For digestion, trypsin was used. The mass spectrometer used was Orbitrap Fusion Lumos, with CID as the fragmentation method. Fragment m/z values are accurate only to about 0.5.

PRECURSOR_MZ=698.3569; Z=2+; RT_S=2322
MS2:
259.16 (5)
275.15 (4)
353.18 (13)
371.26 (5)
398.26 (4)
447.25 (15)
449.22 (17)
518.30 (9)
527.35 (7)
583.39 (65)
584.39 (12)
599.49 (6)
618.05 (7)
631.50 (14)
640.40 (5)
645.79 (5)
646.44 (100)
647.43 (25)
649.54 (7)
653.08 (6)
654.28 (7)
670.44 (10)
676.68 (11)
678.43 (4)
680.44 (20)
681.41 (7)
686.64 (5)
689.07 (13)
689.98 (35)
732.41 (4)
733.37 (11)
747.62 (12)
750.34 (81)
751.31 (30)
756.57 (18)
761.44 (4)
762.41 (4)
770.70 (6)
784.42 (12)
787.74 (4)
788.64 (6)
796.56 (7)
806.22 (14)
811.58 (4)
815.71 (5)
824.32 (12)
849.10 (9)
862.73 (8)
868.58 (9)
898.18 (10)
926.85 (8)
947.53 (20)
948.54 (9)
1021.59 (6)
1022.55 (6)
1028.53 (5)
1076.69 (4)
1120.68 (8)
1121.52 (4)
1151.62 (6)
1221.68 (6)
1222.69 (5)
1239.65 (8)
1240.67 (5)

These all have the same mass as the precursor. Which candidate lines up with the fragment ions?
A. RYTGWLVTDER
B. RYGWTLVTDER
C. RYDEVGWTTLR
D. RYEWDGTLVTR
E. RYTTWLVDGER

D, sequence RYEWDGTLVTR.

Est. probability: 99%
Matched peaks: y6 at 646.44; b5 at 750.34; b5 13C at 751.31; y6 13C at 647.43; y8 at 947.53; b3 at 449.22; b5-NH3 at 733.37; y8 13C at 948.54; b9 at 1120.68; y10 at 1239.65; b8 at 1021.59; y10 13C at 1240.67; y2-NH3 at 259.16; y7 at 761.44; y9 at 1076.69; b9 13C at 1121.52; b5-H2O at 732.41